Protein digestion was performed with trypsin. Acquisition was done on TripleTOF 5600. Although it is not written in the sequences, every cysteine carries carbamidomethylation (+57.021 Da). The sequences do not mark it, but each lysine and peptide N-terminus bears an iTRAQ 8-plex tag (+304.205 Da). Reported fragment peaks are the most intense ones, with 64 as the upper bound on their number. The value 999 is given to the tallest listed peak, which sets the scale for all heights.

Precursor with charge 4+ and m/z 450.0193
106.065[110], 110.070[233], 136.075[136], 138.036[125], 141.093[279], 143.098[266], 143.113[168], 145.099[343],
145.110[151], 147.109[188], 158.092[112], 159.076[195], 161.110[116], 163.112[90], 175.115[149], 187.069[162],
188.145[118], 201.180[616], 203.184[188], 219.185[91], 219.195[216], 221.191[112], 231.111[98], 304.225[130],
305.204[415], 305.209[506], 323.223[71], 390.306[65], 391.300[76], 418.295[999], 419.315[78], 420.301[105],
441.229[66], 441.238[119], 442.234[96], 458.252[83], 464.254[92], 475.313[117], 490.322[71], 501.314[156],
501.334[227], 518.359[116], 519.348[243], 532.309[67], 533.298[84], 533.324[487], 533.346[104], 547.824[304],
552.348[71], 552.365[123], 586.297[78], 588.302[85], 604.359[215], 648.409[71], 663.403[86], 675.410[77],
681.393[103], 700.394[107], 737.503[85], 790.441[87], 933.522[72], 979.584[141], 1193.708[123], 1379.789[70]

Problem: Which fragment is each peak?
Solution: y6++ at 490.322 | y7++ at 547.824 | y8+ at 1193.708 | y10+ at 1379.789 | b1+ at 418.295 | b2+ at 533.324 | b3+ at 604.359 | y1-NH3+ at 158.092 | y10-H2O++ at 681.393 | a1+ at 390.306 | cleaved tag at 305.209

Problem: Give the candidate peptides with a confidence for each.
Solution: IDAVDASTIKR
ID confidence: strong, 95%

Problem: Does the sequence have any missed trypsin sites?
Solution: Missed cleavage count: 1; located after K10.